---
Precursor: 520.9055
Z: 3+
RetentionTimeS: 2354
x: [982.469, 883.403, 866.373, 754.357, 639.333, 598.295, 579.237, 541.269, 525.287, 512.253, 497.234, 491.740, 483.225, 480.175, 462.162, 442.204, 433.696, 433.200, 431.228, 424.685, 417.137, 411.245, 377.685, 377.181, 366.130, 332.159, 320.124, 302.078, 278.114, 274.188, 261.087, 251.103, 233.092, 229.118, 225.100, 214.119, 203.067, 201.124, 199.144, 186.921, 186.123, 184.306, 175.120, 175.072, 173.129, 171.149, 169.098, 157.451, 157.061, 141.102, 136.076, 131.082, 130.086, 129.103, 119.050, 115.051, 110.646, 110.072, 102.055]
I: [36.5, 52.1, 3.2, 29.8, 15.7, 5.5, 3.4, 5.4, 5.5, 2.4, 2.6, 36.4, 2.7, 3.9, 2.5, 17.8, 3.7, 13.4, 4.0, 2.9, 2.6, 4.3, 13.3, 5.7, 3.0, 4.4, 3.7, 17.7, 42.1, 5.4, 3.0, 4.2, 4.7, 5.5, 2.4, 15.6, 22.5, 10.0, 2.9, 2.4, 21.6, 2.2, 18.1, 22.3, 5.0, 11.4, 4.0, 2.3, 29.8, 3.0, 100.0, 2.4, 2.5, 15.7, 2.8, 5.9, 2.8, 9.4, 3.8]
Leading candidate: SDYNVVEDNNHVR, secure, 99%
Modifications: none; Theoretical neutral mass: 1559.6964 Da; Precursor mass error: -1.1 ppm; Matched intensity: 80%; Bond coverage: 11 of 12
Annotated peaks: 136.076 imm(Y), 883.403 y7, 278.114 internal YN, 982.469 y8, 491.740 y8^2, 754.357 y6, 203.067 b2, 175.072 a2, 186.123 internal NV-CO, 175.120 y1, 442.204 y7^2, 639.333 y5, 214.119 internal NV, 433.200 y7-H2O^2, 377.685 y6^2, 171.149 internal VV-CO, 201.124 internal VE-CO, 110.072 imm(H), 377.181 internal YNV, 598.295 y10^2, 229.118 internal VE, 525.287 y4, 541.269 y9^2, 274.188 y2, 411.245 y3, 480.175 b4, 102.055 imm(E), 433.696 y7-NH3^2, 579.237 b5, 866.373 y7-NH3, 366.130 b3, 199.144 internal VV, 483.225 y8-NH3^2, 462.162 b4-H2O

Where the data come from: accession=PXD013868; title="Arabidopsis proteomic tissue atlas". The sample was prepared from Arabidopsis thaliana. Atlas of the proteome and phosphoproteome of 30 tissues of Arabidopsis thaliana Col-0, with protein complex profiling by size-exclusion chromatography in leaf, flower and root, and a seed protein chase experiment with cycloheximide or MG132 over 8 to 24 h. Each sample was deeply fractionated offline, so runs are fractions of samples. Sample details: strain: Columbia-0; genotype: wild type. The protease used was trypsin. Spectra were recorded on Q Exactive HF using HCD fragmentation.